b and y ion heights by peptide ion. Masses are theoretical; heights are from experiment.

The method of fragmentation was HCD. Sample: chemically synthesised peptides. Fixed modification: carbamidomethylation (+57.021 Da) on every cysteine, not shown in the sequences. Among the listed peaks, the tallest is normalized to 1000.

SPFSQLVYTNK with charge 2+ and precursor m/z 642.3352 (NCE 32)
147.11;640 "y1"
185.09;850 "b2"
261.16;410 "y2"
332.16;460 "b3"
362.20;560 "y3"
369.21;30 "y6^2+"
419.19;190 "b4"
525.27;1000 "y4"
547.25;120 "b5"
550.29;10 "y9^2+"
598.82;390 "y10^2+"
624.34;600 "y5"
660.34;210 "b6"
737.42;450 "y6"
759.40;130 "b7"
865.48;250 "y7"
922.47;30 "b8"
952.51;800 "y8"
1099.58;460 "y9"

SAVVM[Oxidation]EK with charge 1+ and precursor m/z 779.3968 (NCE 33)
147.11;100 "y1"
159.08;110 "b2"
258.14;1000 "b3"
276.16;210 "y2"
357.21;310 "b4"
423.19;670 "y3"
504.25;100 "b5"
522.26;360 "y4"
621.33;90 "y5"
633.29;40 "b6"
692.36;20 "y6"

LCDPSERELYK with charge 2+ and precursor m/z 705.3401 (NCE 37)
147.11;210 "y1"
274.12;160 "b2"
310.18;160 "y2"
389.15;110 "b3"
423.26;30 "y3"
494.21;30 "b8^2+"
511.27;360 "y8^2+"
552.30;20 "y4"
568.78;30 "y9^2+"
648.80;70 "y10^2+"
708.40;80 "y5"
837.45;30 "y6"
858.38;20 "b7"
924.48;110 "y7"
987.42;120 "b8"
1021.53;1000 "y8"
1100.50;70 "b9"
1136.56;160 "y9"
1263.57;30 "b10"
1296.59;50 "y10"